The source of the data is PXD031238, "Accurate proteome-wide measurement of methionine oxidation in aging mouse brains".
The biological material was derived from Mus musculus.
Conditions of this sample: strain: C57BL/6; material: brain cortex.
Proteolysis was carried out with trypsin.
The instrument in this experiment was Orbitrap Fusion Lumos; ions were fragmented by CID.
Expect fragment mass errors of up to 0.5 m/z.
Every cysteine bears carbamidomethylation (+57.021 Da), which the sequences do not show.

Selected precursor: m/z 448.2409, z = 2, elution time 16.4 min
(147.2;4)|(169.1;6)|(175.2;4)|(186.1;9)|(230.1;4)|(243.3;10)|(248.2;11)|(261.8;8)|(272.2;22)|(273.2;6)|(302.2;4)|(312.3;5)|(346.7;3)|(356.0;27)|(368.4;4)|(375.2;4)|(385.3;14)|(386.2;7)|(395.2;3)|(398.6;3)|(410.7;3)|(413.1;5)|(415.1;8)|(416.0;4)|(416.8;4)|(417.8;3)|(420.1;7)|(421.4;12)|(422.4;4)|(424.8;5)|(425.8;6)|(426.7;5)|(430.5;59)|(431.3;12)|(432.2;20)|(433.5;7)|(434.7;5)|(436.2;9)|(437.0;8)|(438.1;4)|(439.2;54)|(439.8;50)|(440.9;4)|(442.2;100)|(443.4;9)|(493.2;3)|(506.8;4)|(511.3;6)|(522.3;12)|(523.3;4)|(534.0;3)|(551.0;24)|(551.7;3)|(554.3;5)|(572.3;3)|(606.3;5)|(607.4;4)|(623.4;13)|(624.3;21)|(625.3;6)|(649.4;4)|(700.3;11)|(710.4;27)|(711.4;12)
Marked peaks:
175.2	y1 +R
272.2	y2 +P
385.3	y3 +L
522.3	y4 +H
261.8	y4 2+
623.4	y5 +T
710.4	y6 +S
356.0	y6 2+
186.1	b2 +GQ
511.3	b5 +STH
624.3	b6 +L
169.1	b2-NH3
493.2	b5-H2O
439.2	precursor-H2O 2+
523.3	y4 isotope
625.3	b6 isotope
711.4	y6 isotope
Best match: GQSTHLPR
Reliability: confident, 99%
PTMs: none
Formula: C37H62N14O12
Calculated mass: 894.4672 Da
Mass error: +0.1 ppm
Bonds covered: 6 of 7
Protein: Inverted formin-2 (Inf2, Q0GNC1)
Location: 1184-1191
Species: Mus musculus
Observed mass: 894.467 Da
Stretches of unproven order: G1-Q2